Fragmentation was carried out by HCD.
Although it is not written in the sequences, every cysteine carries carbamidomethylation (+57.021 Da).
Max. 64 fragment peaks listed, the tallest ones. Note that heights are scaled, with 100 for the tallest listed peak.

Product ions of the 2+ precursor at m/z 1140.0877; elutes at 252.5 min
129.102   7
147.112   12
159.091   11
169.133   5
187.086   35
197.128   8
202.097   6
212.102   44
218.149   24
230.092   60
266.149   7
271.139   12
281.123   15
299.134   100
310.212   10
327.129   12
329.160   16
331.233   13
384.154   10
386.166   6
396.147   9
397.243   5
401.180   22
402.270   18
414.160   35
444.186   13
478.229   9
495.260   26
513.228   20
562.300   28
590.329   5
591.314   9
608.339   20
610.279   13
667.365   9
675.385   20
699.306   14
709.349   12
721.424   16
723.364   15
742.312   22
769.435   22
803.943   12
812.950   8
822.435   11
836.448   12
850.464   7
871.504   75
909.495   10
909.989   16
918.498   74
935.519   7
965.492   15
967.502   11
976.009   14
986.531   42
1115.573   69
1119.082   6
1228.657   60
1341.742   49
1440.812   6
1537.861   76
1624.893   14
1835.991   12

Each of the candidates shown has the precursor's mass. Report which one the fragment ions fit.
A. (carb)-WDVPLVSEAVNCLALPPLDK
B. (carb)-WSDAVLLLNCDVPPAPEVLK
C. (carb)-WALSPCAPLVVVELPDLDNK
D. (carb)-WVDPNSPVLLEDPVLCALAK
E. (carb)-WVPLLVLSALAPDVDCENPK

D; (carb)-WVDPNSPVLLEDPVLCALAK.

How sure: 99%
Marked peaks:
147.112	y1
218.149	y2
331.233	y3
402.270	y4
562.300	y5
675.385	y6
871.504	y8
986.531	y9
1115.573	y10
1228.657	y11
1341.742	y12
1440.812	y13
1537.861	y14
769.435	y14++
1624.893	y15
812.950	y15++
1835.991	y17
918.498	y17++
976.009	y18++
230.092	b1
329.160	b2
444.186	b3
742.312	b6
129.102	y1-H2O
803.943	y15-H2O++
909.495	y17-H2O++
909.989	y17-NH3++
967.502	y18-NH3++
202.097	a1
169.133	int. PV-CO
197.128	int. PV
212.102	int. PN
281.123	int. PNS-H2O
299.134	int. PNS
310.212	int. PVL
327.129	int. DPN
397.243	int. SPVL
414.160	int. DPNS
608.339	int. PNSPVL
667.365	int. PVLLED
159.091	immonium W